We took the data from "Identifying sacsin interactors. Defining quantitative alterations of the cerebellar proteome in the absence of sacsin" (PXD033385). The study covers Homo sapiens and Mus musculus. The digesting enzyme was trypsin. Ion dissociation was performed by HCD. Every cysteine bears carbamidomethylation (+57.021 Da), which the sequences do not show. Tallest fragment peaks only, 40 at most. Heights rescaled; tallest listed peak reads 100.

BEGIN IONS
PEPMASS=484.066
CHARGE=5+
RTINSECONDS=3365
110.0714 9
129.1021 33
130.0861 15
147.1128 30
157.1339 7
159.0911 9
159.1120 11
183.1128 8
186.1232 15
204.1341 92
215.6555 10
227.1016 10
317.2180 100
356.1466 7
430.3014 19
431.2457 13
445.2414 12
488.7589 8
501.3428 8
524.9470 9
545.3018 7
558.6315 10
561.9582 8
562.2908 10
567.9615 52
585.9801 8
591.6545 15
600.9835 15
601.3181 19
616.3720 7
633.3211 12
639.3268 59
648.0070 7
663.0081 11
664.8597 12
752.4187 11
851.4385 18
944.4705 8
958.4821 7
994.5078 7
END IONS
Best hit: RPIAQWHSLKPEEEVDALLGK [99%]
Molecular formula: C109H174N30O32
Share of listed intensity explained: 83%
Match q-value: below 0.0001
Observed mass: 2415.294 Da
Stretches of unproven order: R1-W6, K10-E13
Ions assigned: Imm-H = 110.0714 | y1-H2O+ = 129.1021 | y1-NH3+ = 130.0861 | y1+ = 147.1128 | Imm-W = 159.0911 | y3++ = 159.1120 | y2-H2O+ = 186.1232 | y2+ = 204.1341 | y4++ = 215.6555 | PE internal = 227.1016 | y3+ = 317.2180 | PEE internal = 356.1466 | y4+ = 430.3014 | b7++ = 445.2414 | b8++ = 488.7589 | y5+ = 501.3428 | b13+++ = 524.9470 | b9++ = 545.3018 | b14+++ = 567.9615 | b15+++ = 600.9835 | b15+++ 13C = 601.3181 | y6+ = 616.3720 | b16+++ = 639.3268 | b17+++ = 663.0081 | b6+ = 752.4187 | b14++ = 851.4385 | b16++ = 958.4821